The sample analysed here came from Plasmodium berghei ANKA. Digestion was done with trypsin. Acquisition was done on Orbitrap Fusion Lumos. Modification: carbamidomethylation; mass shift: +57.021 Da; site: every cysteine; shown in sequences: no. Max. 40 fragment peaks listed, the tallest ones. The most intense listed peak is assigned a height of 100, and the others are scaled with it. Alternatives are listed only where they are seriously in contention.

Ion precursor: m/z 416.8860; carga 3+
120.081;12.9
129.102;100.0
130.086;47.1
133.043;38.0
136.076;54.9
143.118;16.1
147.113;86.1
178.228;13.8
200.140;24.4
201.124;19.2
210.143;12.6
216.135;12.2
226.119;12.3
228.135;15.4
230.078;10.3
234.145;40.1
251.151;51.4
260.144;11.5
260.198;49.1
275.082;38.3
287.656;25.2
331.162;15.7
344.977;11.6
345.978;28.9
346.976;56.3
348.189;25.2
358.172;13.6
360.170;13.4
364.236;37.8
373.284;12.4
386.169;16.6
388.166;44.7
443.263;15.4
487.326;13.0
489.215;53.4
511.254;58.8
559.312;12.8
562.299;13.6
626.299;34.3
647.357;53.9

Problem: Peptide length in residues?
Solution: A total of 10 residues.

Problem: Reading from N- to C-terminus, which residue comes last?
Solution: The residue is lysine (K).

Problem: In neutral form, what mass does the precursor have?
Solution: Neutral mass: 1247.636 Da; formula: (m/z − 1.00728) × 3.

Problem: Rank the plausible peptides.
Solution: MKNDICNIIK (prob. 99%)

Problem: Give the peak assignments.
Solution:
* 129.102 = y1-H2O+
* 130.086 = y1-NH3+
* 133.043 = imm C(cam)
* 147.113 = y1+
* 260.144 = b2+
* 260.198 = y2+
* 358.172 = int. KND
* 373.284 = y3+
* 388.166 = int. ICN
* 487.326 = y4+
* 489.215 = b4+
* 559.312 = y9++
* 647.357 = y5+
Another precursor seems to contribute: LHLM[Oxidation]DIYNSK [z=3] - y2+ 234.145, b2+ 251.151, y3+ 348.189, b3+ 364.236, y4+ 511.254, b5+ 626.299